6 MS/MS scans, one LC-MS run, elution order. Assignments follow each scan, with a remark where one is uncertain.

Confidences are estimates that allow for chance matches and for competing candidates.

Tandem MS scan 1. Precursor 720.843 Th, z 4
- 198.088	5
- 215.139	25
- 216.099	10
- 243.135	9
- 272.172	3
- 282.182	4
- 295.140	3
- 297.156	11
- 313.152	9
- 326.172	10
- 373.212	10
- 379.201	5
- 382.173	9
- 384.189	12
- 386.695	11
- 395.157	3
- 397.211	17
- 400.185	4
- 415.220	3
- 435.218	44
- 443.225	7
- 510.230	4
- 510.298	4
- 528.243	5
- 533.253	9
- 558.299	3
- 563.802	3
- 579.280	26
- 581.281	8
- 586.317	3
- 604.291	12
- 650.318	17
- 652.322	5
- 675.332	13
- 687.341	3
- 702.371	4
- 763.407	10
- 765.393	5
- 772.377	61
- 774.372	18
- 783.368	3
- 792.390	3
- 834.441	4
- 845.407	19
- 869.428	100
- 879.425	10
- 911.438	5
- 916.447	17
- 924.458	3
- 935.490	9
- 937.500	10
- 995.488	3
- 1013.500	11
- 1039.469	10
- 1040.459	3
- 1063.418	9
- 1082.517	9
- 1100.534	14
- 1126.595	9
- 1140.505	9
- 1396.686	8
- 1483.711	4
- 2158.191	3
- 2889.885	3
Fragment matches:
m/z 272.172: y2
m/z 373.212: y3
m/z 533.253: y4
m/z 604.291: y5
m/z 675.332: y6
m/z 772.377: y7
m/z 386.695: y7++
m/z 869.428: y8
m/z 435.218: y8++
m/z 443.225: b4
m/z 1013.500: b10
m/z 1100.534: b11
m/z 1396.686: b14
m/z 1483.711: b15
m/z 297.156: b3-H2O
m/z 995.488: b10-H2O
m/z 1082.517: b11-H2O
m/z 198.088: internal QS-H2O
m/z 216.099: internal QS
m/z 295.140: internal QSP-H2O
m/z 313.152: internal QSP
m/z 384.189: internal SPAQ
m/z 400.185: internal QSPS
Likeliest peptide: AKDQPDGTSLSPAQSPSQ[+0.9840]SQPPAAC[+57.0215]TPR
How sure: unlikely
Not ruled out: AKDQPDGTSLSPAQSPSQSQPPAAC[+57.0215]TPR picked at isotope +1 (unlikely); AKDQPDGTSLSPAQSPSQSQ[+0.9840]PPAAC[+57.0215]TPR (unlikely); AKDQPDGTSLSPAQ[+0.9840]SPSQSQPPAAC[+57.0215]TPR (unlikely)
Deamidation and a 13C precursor both add about 1 Da.

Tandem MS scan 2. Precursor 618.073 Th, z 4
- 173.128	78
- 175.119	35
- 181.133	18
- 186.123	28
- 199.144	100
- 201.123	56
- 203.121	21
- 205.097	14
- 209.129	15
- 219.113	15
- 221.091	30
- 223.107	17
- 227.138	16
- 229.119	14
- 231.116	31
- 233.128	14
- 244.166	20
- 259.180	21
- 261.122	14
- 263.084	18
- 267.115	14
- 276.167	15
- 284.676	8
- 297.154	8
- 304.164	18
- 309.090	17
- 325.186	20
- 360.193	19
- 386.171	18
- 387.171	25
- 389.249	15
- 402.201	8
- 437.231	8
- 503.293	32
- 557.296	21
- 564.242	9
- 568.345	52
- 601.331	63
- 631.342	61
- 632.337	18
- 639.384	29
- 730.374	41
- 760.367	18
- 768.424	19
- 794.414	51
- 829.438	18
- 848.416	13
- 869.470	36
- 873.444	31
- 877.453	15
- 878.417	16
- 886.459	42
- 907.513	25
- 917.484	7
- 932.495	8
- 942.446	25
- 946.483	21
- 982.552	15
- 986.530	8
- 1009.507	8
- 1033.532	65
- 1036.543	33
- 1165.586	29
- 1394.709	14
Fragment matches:
m/z 175.119: y1
m/z 276.167: y2
m/z 389.249: y3
m/z 503.293: y4
m/z 631.342: y5
m/z 794.414: y6
m/z 907.513: y7
m/z 1036.543: y8
m/z 1165.586: y9
m/z 1394.709: y11
m/z 877.453: y14++
m/z 402.201: b4
m/z 186.123: y3-H2O++
m/z 932.495: y15-H2O++
m/z 297.154: b3-H2O
m/z 829.438: b15-H2O++
m/z 360.193: internal PYV
Likeliest peptide: [+43.0058]-ALSSEGKPYVTKEELYQNLTR
How sure: probable

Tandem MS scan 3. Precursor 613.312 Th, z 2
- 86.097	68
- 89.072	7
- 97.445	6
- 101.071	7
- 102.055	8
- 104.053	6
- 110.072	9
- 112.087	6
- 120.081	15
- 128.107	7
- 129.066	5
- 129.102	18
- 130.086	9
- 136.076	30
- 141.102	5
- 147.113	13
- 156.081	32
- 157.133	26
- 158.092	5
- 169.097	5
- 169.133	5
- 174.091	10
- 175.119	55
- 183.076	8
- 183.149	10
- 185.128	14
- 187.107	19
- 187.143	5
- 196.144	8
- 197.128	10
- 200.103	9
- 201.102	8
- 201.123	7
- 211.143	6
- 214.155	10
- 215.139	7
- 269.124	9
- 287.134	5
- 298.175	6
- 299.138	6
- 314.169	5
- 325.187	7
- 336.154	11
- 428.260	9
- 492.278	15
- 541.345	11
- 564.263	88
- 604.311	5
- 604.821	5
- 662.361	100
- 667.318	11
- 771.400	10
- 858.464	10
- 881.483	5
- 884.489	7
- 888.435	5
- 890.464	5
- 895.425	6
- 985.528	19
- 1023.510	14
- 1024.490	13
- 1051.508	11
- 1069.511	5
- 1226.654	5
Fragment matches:
m/z 175.119: y1
m/z 662.361: y5
m/z 890.464: y7
m/z 185.128: b2
m/z 336.154: b3
m/z 564.263: b5
m/z 888.435: b8
m/z 1051.508: b9
m/z 158.092: y1-NH3
m/z 157.133: a2
m/z 1023.510: a9
m/z 604.311: parent-H2O++
m/z 325.187: internal PNL
m/z 86.097: imm(L/I)
m/z 112.087: imm(R-NH3)
m/z 136.076: imm(Y)
Likeliest peptide: ALELDPNLYR + a sodium ion in place of a proton (+21.982 Da) (site open)
How sure: probable

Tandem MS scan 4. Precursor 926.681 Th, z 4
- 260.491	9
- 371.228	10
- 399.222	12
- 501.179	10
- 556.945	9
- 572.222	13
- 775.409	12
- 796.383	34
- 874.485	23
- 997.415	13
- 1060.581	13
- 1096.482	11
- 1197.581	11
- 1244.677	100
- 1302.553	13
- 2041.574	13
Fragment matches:
m/z 775.409: y7
m/z 874.485: y8
m/z 1060.581: y10
m/z 1244.677: y12
m/z 1096.482: y32+++
m/z 796.383: b8
Likeliest peptide: KTADHTAAPTADGDDEEMMATEVAPSSVVELTDLGK picked at isotope +1
How sure: possible

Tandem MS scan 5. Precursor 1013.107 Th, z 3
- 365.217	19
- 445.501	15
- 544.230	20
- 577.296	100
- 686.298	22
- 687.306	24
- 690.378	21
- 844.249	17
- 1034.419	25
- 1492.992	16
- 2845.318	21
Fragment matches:
m/z 365.217: y3
m/z 577.296: y5
m/z 690.378: y6
m/z 1034.419: b9
Likeliest peptide: TDDKIC[+57.0215]DADPFQM[+15.9949]ENVQC[+57.0215]YLPDAFK picked at isotope +1
How sure: possible
Not ruled out: TDDKIC[+57.0215]DADP[+15.9949]FQMENVQC[+57.0215]YLPDAFK picked at isotope +1 (unlikely)
The fragments leave the site open.

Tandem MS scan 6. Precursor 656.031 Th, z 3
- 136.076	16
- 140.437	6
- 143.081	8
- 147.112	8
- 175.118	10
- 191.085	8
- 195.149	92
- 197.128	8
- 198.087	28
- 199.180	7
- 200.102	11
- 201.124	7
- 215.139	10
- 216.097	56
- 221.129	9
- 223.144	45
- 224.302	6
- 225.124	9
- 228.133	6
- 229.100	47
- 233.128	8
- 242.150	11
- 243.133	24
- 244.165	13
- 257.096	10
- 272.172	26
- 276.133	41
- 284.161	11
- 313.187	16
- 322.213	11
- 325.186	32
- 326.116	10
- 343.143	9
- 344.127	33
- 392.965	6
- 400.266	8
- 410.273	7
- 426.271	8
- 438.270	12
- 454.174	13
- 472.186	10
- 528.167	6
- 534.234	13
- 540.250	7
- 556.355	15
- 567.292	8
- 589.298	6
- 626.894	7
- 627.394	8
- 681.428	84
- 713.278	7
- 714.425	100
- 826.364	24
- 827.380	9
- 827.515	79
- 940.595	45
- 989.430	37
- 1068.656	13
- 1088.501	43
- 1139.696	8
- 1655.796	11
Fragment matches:
m/z 175.118: y1
m/z 272.172: y2
m/z 400.266: y3
m/z 556.355: y5
m/z 714.425: y7
m/z 827.515: y8
m/z 940.595: y9
m/z 1068.656: y10
m/z 1139.696: y11
m/z 626.894: y12++
m/z 257.096: b2
m/z 344.127: b3
m/z 472.186: b4
m/z 326.116: b3-H2O
m/z 454.174: b4-H2O
m/z 229.100: a2
m/z 198.087: internal GTG-H2O
m/z 216.097: internal GTG
m/z 313.187: internal LAQ
m/z 426.271: internal LAQL
m/z 627.394: y12++ 13C
Likeliest peptide: C[+39.9949]ISQLELAQLIGTGVKPR
How sure: likely

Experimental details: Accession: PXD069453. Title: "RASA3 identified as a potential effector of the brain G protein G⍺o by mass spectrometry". The sample was sourced from Mus musculus. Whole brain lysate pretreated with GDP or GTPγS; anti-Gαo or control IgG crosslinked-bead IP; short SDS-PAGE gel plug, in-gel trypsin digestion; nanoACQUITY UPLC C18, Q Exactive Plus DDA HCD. Experimental condition: material: whole brain lysate immunoprecipitate; treatment: anti-Gαo IP, GTPγS; dose: 100 µM nucleotide; extract: gel plug in-gel tryptic digest. The peptides come from proteins digested with trypsin. MS instrument: Q Exactive Plus | fragmentation: HCD.